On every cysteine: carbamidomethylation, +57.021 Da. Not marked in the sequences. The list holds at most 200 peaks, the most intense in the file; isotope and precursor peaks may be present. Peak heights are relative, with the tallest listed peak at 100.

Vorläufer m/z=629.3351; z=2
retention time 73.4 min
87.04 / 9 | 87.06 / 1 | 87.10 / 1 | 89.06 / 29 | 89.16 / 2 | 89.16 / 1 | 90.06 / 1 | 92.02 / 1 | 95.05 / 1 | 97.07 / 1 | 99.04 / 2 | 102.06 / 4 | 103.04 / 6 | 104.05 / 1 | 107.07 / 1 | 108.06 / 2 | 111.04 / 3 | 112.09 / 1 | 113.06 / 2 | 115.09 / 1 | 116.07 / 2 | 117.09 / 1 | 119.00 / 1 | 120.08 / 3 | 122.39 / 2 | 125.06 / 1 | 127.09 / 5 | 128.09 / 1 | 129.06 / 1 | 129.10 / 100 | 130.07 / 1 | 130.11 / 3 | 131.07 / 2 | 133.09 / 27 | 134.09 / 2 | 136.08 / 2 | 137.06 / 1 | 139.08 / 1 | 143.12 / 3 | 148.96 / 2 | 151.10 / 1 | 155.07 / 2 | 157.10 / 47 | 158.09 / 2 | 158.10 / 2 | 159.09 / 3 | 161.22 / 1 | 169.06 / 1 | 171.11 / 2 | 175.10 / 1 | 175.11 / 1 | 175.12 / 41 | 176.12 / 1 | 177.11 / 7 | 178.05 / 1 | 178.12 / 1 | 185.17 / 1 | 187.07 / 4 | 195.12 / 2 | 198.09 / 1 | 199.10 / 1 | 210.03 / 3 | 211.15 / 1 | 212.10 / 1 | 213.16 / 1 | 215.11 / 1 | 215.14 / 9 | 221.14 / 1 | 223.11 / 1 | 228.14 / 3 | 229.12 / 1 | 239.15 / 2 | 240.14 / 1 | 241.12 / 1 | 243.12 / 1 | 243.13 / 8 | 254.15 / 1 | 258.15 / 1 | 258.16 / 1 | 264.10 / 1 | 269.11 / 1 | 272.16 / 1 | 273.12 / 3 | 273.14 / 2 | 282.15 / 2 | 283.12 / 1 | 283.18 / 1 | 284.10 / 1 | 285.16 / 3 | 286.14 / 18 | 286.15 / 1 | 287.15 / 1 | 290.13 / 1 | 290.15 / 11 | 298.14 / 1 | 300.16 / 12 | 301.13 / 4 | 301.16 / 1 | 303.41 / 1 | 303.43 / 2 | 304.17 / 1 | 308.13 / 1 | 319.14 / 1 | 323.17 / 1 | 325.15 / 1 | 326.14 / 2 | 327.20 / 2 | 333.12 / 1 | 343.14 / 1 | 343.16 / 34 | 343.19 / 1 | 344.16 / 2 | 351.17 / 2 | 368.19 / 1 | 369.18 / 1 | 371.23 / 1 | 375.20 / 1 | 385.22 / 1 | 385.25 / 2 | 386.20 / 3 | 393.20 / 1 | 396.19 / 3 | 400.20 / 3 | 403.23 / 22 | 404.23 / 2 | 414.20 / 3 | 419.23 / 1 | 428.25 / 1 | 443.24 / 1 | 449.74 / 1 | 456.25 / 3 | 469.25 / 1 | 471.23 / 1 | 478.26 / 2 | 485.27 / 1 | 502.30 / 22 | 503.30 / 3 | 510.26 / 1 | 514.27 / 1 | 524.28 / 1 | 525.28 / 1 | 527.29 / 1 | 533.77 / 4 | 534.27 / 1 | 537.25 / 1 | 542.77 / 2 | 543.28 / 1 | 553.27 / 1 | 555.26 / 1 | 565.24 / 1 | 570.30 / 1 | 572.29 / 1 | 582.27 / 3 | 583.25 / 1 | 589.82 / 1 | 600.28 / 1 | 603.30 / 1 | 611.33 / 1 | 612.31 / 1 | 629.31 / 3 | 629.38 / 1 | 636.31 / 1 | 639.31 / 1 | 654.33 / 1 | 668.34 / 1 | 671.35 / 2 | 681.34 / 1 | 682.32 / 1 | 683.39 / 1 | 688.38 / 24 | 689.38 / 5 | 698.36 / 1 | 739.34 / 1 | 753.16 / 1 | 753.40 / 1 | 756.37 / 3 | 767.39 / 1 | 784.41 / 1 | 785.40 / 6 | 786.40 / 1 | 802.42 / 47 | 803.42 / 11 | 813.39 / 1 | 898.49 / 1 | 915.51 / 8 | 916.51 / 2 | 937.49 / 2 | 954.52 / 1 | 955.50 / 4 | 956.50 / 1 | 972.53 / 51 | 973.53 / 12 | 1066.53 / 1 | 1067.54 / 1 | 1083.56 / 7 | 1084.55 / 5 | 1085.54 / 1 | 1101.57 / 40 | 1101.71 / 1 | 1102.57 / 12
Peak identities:
  87.06 Imm-N
  102.06 Imm-E
  112.09 Imm-R-NH3
  129.10 a1
  130.11 a1 isotope
  143.12 int. GL-CO
  157.10 b1
  158.09 y1-NH3
  158.10 b1 isotope
  159.09 Imm-W
  169.06 int. EG-H2O
  171.11 int. GL
  175.12 y1
  176.12 y1 isotope
  185.17 int. VL-CO
  187.07 int. EG
  213.16 int. VL
  228.14 int. LN
  229.12 int. LD
  258.15 a2
  258.16 int. WV-CO
  273.12 y2-NH3
  273.14 int. NW-CO
  282.15 int. EGL-H2O
  285.16 int. GLN
  286.14 b2
  286.15 int. WV
  287.15 b2 isotope
  290.15 y2
  300.16 int. EGL
  301.13 int. NW
  301.16 int. EGL isotope
  325.15 b3-H2O
  343.16 b3
  344.16 b3 isotope
  385.22 y3-H2O
  386.20 y3-NH3
  393.20 y6-NH3++
  400.20 int. NWV
  403.23 y3
  404.23 y3 isotope
  414.20 int. EGLN
  428.25 a4
  449.74 y7-NH3++
  456.25 b4
  471.23 int. GLNW
  478.26 y8-NH3++
  485.27 y4-NH3
  502.30 y4
  503.30 y4 isotope
  514.27 int. WVLD
  542.77 y9-NH3++
  543.28 y9-NH3++ isotope
  671.35 y5-NH3
  688.38 y5
  689.38 y5 isotope
  739.34 b6-NH3
  756.37 b6
  784.41 y6-H2O
  785.40 y6-NH3
  786.40 y6-NH3 isotope
  802.42 y6
  803.42 y6 isotope
  898.49 y7-NH3
  915.51 y7
  916.51 y7 isotope
  954.52 y8-H2O
  955.50 y8-NH3
  956.50 y8-NH3 isotope
  972.53 y8
  973.53 y8 isotope
  1066.53 b9-NH3
  1067.54 b9-NH3 isotope
  1083.56 b9
  1101.57 y9
  1102.57 y9 isotope
Assignment: (+43.01)-IEGLNWVLDR
How sure: 0.75
Not ruled out: -
Measured neutral mass: 1256.656 Da

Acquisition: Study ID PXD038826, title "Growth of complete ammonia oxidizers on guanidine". The sample derives from Candidatus Nitrospira inopinata. Protease for the digest: trypsin. For these measurements the instrument was Q Exactive HF and fragmentation was done by HCD.